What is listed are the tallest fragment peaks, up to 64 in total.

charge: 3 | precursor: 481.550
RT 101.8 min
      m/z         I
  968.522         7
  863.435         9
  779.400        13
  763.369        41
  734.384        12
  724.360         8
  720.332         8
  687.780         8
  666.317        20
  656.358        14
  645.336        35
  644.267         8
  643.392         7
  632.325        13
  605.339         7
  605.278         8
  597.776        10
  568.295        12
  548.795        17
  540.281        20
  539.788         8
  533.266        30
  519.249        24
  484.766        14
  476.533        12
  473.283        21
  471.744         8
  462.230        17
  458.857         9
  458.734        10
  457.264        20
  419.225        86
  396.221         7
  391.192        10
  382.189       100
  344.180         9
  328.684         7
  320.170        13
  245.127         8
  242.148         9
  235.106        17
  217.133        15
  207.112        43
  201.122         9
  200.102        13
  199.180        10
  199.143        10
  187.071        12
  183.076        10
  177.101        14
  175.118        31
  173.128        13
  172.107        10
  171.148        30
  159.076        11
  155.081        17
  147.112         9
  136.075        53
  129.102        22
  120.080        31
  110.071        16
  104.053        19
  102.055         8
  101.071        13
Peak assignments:
175.12,y1 +R
391.19,y3 +SE
462.23,y4 +A
533.27,y5 +A
779.40,y7 +FV
458.73,y8++ +H
597.78,y10++ +DY
242.15,internal VAA
102.06,imm(E)
104.05,imm(M)
110.07,imm(H)
120.08,imm(F)
136.08,imm(Y)
Match: M(+15.99)TDYHFVAASER (confidence 99%)
Chemical formula: C62H91N17O21S
Share of listed intensity explained: 23%
Bond coverage: 7 of 11
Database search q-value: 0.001
Stretches of unproven order: M1-T2, D3-Y4, F6-V7, S10-E11

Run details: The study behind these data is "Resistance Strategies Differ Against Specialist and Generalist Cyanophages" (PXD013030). Conditions of this sample: organism: Synechococcus; treatment: cyanophage infection. The proteins had been digested by trypsin. Acquired on Q Exactive with HCD.